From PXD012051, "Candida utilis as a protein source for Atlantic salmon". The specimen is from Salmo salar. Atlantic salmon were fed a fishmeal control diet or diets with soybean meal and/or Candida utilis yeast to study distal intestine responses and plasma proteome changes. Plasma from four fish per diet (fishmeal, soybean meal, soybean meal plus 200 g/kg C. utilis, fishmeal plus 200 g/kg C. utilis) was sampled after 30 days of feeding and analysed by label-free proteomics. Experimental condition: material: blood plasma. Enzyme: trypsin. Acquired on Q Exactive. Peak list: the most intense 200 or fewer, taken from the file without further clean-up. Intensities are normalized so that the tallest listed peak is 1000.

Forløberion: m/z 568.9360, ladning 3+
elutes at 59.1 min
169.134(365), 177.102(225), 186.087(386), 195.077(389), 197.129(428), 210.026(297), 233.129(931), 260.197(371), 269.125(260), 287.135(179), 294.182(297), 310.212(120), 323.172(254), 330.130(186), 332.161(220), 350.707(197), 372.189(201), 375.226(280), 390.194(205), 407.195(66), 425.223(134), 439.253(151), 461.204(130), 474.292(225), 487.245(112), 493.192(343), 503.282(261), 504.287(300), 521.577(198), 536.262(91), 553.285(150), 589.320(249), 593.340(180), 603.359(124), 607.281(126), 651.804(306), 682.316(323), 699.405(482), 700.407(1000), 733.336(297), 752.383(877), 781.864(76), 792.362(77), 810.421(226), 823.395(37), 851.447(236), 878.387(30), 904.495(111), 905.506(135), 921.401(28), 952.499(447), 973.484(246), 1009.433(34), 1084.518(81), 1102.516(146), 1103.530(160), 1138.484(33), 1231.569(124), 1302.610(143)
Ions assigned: y2 +FK = 294.182, y3 +M = 425.223, y4 +Q = 553.285, y5 +E = 682.316, y6 +K = 810.421, y7 +Y = 973.484, y7^2+ = 487.245, y8 +E = 1102.516, y9 +E = 1231.569, y10 +A = 1302.610, y10^2+ = 651.804, y11^2+ +Y = 733.336, y12^2+ +P = 781.864, y12^3+ = 521.577, y4-17 = 536.262, y8-18 = 1084.518, y9-18^2+ = 607.281, internal-AEE = 330.130, internal-APY = 332.161, internal-PYAE = 461.204, internal-YAEE = 493.192
Call: AAPYAEEYKEQMFK
Confidence in the match: very strong
Mass error: -0.2 ppm
Explained intensity: 28%
Backbone bonds with an ion: 11 of 13
Termini: one end was not made by the enzyme